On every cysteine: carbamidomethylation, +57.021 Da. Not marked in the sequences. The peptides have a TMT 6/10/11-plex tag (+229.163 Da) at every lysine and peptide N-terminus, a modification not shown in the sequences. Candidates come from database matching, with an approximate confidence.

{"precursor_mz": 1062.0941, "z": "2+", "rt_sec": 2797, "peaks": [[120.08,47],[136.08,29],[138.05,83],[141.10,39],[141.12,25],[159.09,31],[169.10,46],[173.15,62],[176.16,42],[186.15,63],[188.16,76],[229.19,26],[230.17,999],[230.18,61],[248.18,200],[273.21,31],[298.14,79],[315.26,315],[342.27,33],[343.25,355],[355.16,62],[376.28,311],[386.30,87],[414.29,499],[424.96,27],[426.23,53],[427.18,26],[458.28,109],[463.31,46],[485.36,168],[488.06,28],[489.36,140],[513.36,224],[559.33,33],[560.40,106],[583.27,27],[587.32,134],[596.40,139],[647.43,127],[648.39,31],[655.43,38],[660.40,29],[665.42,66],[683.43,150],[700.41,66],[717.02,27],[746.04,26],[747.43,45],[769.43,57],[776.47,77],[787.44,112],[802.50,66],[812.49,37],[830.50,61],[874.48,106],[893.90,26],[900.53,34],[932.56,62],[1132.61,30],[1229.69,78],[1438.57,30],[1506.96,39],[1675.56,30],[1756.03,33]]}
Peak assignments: 376.28 y1 +K, 489.36 y2 +I, 560.40 y3 +A, 647.43 y4 +S, 776.47 y5 +E, 932.56 y7 +GV, 1229.69 y10 +PAE, 343.25 b1 +I, 414.29 b2 +A, 513.36 b3 +V, 660.40 b4 +M(+15.99), 747.43 b5 +S, 596.40 b4-CH4SO, 683.43 b5-CH4SO, 830.50 b6-CH4SO, 315.26 a1, 386.30 a2, 485.36 a3, 141.10 internal-PA-CO, 169.10 internal-PA, 298.14 internal-PAE, 355.16 internal-PAEG, 583.27 internal-PAEGVE, 120.08 immonium F, 230.17 tag ion
ID: IAVM(+15.99)SFPAEGVESAIK - near certain
Modifications: oxidation on M4
Molecular formula: C90[13C]8H161N19[15N]2O28S
Backbone bonds with an ion: 12 of 15
Protein: Cyclin-G-associated kinase (Gak, P97874)
Protein positions: 415-430
Precursor neutral mass: 2122.174 Da

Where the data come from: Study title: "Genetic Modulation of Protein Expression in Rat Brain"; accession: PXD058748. The analysed material came from Rattus norvegicus. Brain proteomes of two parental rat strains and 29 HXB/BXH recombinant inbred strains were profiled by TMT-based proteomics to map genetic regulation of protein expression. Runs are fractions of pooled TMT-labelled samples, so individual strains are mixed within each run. Proteins were proteolysed with trypsin. The fragmentation method was HCD, and the measurements were made on Orbitrap Fusion.